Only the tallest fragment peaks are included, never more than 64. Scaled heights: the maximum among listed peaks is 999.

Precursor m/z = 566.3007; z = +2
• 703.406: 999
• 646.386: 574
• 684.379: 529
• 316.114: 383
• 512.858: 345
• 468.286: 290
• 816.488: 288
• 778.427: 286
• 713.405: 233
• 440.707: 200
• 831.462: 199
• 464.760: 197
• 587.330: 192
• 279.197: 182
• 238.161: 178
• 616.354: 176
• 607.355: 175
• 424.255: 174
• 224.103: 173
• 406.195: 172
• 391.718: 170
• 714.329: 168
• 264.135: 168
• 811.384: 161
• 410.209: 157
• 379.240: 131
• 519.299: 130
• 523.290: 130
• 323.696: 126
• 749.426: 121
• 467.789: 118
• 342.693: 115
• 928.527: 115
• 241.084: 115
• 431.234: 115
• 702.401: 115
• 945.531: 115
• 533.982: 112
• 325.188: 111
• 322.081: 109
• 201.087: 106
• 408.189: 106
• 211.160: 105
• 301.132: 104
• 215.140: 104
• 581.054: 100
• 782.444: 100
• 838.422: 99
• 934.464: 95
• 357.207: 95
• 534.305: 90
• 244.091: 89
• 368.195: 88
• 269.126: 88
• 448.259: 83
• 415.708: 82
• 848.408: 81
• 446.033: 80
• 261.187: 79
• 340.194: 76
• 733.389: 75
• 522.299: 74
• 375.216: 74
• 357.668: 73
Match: GEELGPGNVQK(+4.03), very high
PTMs: a SILAC label on K11
Chemical formula: C47H74[2H]4N14O18
Calculated mass: 1130.5870 Da
Precursor error: -0.1 ppm
Matched intensity: 30%
Backbone bonds with an ion: 5 of 10
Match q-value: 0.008
Organism: Homo sapiens
Observed mass: 1130.587 Da
Fragment matches: 261.187 y(2)-H2O+ | 269.126 int PGN | 279.197 y(2)+ | 316.114 b(3)+ | 323.696 y(6)++ | 325.188 int LGPG | 368.195 int PGNV | 464.760 y(9)-NH3++ | 646.386 y(6)+ | 703.406 y(7)+ | 816.488 y(8)+ | 945.531 y(9)+

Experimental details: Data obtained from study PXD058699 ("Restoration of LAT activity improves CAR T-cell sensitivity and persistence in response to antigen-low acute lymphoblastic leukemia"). Sample: Homo sapiens. The protease here was trypsin. Fragmentation was carried out by HCD, with Q Exactive HF-X as the instrument.